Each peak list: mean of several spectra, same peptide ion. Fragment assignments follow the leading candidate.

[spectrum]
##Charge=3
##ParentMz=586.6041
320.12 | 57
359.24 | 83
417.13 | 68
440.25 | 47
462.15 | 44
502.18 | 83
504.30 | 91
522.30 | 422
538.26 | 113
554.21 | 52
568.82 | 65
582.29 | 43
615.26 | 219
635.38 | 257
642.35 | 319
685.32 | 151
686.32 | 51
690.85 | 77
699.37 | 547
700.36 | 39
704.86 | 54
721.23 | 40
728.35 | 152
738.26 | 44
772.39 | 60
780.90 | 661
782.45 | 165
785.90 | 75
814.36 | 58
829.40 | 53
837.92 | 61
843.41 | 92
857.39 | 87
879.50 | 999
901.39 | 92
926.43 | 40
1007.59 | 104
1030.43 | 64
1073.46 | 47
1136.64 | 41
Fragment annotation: y4 = 538.26, y5 +F = 685.32, y6 +E = 814.36, y7 +S = 901.39, y8 +E = 1030.43, y11²⁺ +DIL = 686.32, b4 = 502.18, b5 +I = 615.26, b6 +L = 728.35, b7 +E = 857.39, b9 +SE = 1073.46, a6 = 700.36, a7 = 829.40
Candidate peptides: {"DRDDILESEFFDTR": "confident, 99%"}
Modifications: none
Theoretical neutral mass: 1756.7904 Da
Order taken from the database: D1-D3, F11-R14

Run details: The material is from Zea mays. Frag. method: CID.